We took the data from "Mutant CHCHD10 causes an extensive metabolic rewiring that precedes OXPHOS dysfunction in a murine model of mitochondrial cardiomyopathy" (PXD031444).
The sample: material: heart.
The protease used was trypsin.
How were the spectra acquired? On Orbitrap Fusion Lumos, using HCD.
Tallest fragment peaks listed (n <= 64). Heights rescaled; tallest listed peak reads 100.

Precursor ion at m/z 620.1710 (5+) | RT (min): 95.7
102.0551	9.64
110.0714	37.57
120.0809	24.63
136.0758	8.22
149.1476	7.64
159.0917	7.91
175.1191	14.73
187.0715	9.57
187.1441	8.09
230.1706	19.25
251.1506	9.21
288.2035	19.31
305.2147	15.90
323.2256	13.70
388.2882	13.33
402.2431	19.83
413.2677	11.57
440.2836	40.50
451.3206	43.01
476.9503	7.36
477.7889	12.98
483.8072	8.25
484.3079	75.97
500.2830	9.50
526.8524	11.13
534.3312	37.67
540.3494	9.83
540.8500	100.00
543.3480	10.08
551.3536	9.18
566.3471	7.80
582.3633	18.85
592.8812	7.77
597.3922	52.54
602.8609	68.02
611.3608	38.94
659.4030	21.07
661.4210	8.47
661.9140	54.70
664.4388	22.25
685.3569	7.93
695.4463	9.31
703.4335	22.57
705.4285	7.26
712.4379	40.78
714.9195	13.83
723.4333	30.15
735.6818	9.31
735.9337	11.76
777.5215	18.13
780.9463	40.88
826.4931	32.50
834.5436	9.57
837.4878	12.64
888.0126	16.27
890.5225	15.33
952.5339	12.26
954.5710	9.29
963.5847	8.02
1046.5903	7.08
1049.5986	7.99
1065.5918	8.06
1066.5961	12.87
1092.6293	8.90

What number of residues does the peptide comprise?
The peptide is 18 residues long.

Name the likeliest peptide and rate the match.
(+304.21)-TEK(+304.21)LLETIDQLHLEFAK(+304.21)R
Reliability: 99%

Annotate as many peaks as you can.
y1 (175.1191), y4²⁺ (413.2677), y5 (954.5710), y5²⁺ (477.7889), y6²⁺ (534.3312), y7²⁺ (602.8609), y7³⁺ (402.2431), y8²⁺ (659.4030), y9²⁺ (723.4333), y10²⁺ (780.9463), y11²⁺ (837.4878), y12²⁺ (888.0126), y13²⁺ (952.5339), b3²⁺ (484.3079), b4²⁺ (540.8500), b5²⁺ (597.3922), b6²⁺ (661.9140), b7²⁺ (712.4379), b9²⁺ (826.4931), b10²⁺ (890.5225), y9-NH3²⁺ (714.9195), b7-H2O²⁺ (703.4335), internal LH (251.1506), immonium E (102.0551), immonium H (110.0714), immonium F (120.0809), tag ion (305.2147)

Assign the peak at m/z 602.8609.
That's y7²⁺ at m/z 602.8609, in other words the last 7 residues (HLEFAKR), charge 2+.